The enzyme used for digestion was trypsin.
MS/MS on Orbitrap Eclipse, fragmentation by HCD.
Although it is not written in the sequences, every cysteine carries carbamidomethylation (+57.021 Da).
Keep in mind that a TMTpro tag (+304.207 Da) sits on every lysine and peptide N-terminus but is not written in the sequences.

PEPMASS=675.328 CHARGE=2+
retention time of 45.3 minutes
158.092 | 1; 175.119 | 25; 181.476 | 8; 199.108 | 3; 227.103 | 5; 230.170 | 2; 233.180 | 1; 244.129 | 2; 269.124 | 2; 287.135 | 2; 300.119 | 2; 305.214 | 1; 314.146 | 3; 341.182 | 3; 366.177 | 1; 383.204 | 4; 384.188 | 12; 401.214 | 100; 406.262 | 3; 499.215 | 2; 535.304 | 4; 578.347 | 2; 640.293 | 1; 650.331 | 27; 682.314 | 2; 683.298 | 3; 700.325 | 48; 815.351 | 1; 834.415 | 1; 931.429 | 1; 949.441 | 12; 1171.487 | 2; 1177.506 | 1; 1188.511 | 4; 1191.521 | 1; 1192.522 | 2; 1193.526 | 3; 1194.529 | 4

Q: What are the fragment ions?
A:
- 175.119: y1 +R
- 401.214: y3 +PE
- 700.325: y6 +PSD
- 815.351: y7 +D
- 406.262: b1 +T
- 535.304: b2 +E
- 650.331: b3 +D
- 834.415: b5 +PS
- 949.441: b6 +D
- 158.092: y1-17
- 287.135: y2-17
- 383.204: y3-18
- 384.188: y3-17
- 499.215: y4-17
- 682.314: y6-18
- 683.298: y6-17
- 931.429: b6-18
- 199.108: int PE-28
- 227.103: int PE
- 300.119: int DPS
- 305.214: whole tag

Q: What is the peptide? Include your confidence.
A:
* TEDPSDPER, 0.99

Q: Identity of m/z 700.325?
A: That's y6 at m/z 700.325, in other words the last 6 residues (PSDPER), charge 1+.

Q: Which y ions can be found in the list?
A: y1, y3, y6 and y7.

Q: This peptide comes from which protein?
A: Ryanodine receptor 2 (Ryr2, E9Q401, Mus musculus), residues 3537 to 3545.